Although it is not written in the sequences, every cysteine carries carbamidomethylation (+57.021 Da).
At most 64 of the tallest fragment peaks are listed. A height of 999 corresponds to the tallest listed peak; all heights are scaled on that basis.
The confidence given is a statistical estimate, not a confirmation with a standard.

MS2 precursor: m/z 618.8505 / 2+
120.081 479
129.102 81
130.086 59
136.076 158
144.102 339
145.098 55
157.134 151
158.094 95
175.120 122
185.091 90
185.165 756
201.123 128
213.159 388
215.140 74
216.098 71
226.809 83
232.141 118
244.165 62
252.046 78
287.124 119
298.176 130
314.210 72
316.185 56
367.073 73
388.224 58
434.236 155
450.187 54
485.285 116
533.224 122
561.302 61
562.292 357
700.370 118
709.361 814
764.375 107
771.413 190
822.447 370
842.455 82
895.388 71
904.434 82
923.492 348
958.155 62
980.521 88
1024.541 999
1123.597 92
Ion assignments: y1 175.12, y2 232.14, y4 434.24, y5 562.29, y6 709.36, y7 822.45, y8 923.49, y9 1024.54, y10 1123.60, b2 213.16, b3 314.21, y1-NH3 158.09, a2 185.17, int VT 201.12, int TL 215.14, int TTL-H2O 298.18, int TTL 316.19, imm F 120.08
Putative peptide: LVTTLFQTTGR (prob. 99%)
Error: -0.8 ppm
Intensity explained: 68%
Stretches of unproven order: none

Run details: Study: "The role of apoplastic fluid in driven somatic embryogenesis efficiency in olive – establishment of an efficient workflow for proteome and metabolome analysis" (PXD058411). The sample derives from Olea europaea subsp. europaea. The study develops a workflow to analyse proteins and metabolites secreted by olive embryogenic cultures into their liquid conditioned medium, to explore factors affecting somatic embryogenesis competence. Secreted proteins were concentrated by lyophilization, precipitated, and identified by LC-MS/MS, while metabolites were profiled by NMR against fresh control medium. Sample details: strain: cultivar Galega vulgar, embryogenic line; material: conditioned culture medium (secretome). Protease: trypsin. Mass spectrometer: Orbitrap Exploris 240.